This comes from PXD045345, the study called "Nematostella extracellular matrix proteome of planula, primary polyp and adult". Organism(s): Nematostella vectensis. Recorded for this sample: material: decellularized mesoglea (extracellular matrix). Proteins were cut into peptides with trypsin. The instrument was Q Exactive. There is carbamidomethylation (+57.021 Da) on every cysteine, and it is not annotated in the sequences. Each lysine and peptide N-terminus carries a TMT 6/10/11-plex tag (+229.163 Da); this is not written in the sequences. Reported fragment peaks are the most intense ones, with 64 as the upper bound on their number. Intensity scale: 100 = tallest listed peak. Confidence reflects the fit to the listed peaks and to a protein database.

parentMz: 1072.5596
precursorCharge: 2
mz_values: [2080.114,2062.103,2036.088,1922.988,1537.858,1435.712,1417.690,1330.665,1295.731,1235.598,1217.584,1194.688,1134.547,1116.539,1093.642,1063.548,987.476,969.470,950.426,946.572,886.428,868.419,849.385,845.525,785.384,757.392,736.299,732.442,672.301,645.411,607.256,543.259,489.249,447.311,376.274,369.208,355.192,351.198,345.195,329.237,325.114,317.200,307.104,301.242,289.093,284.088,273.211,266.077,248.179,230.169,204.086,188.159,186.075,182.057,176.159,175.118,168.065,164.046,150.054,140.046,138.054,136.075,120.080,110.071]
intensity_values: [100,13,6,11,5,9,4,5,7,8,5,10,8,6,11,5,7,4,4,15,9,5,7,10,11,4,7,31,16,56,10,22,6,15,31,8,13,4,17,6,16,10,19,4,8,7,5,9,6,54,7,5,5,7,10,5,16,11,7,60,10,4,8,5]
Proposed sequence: DM[+15.9949]DELTTFTLSPTAK (0.99)
Formula: C88[13C]8H156N18[15N]2O32S | Calculated monoisotopic mass: 2143.1124 Da | Cleavages seen: 12 of 14 | From protein: Tudor domain-containing protein (NEMVEDRAFT_v1g246510, A7SP53) | Position in protein: 2590-2604 | Protein's organism: Nematostella vectensis | Measured neutral mass: 2143.105 Da | Residues whose order the peaks leave open: M2-D3, P12-T13
Peak identities: imm F (120.08), cleaved tag (230.17), a1+ (317.20), b1+ (345.20), y1+ (376.27), y2+ (447.31), b3-CH4SO+ (543.26), b3+ (607.26), y4+ (645.41), b4-CH4SO+ (672.30), y5+ (732.44), b4+ (736.30), b5-CH4SO+ (785.38), y6+ (845.53), b5+ (849.39), b6-CH4SO+ (886.43), y7+ (946.57), b6+ (950.43), b7-CH4SO+ (987.48), precursor-H2O++ (1063.55), y8+ (1093.64), b8-CH4SO+ (1134.55), y9+ (1194.69), b9-CH4SO+ (1235.60), y10+ (1295.73), b11-CH4SO+ (1435.71), y12+ (1537.86)